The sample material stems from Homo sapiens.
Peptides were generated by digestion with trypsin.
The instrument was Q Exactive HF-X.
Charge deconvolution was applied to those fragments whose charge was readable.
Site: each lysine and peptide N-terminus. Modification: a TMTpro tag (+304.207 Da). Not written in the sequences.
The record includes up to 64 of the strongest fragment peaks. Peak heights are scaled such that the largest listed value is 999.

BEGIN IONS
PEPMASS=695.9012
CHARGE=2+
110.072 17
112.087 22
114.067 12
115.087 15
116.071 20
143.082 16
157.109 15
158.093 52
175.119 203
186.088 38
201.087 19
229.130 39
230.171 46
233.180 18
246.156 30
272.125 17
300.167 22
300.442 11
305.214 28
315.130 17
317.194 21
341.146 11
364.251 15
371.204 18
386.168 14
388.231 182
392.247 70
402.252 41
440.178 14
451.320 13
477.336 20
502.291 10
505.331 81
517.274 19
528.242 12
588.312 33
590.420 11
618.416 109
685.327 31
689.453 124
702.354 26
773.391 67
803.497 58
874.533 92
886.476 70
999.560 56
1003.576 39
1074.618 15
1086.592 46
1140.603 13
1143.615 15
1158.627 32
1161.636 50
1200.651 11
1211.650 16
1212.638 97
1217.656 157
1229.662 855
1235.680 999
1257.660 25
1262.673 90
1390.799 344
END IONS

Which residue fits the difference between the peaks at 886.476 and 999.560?
Gap of 113.084 observed, consistent with residue mass 113.084 for leucine or isoleucine (L/I).

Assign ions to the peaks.
175.119	y1+
246.156	y2+
317.194	y3+
388.231	y4+
517.274	y5+
588.312	y6+
702.354	y7+
773.391	y8+
886.476	y9+
999.560	y10+
392.247	b1+
505.331	b2+
618.416	b3+
689.453	b4+
803.497	b5+
874.533	b6+
1003.576	b7+
1074.618	b8+
157.109	y1-H2O+
158.093	y1-NH3+
229.130	y2-NH3+
300.167	y3-NH3+
371.204	y4-NH3+
685.327	y7-NH3+
364.251	a1+
477.336	a2+
590.420	a3+
1390.799	prec+
272.125	internal AEA
315.130	internal NAE
386.168	internal ANAE
112.087	immonium R-NH3
305.214	intact tag

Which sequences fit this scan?
SLLANAEAAAR
Probability correct: 0.99

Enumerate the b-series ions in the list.
b1, b2, b3, b4, b5, b6, b7 and b8.

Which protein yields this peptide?
Junctophilin-2 (JPH2, Q9BR39), residues 203 to 213.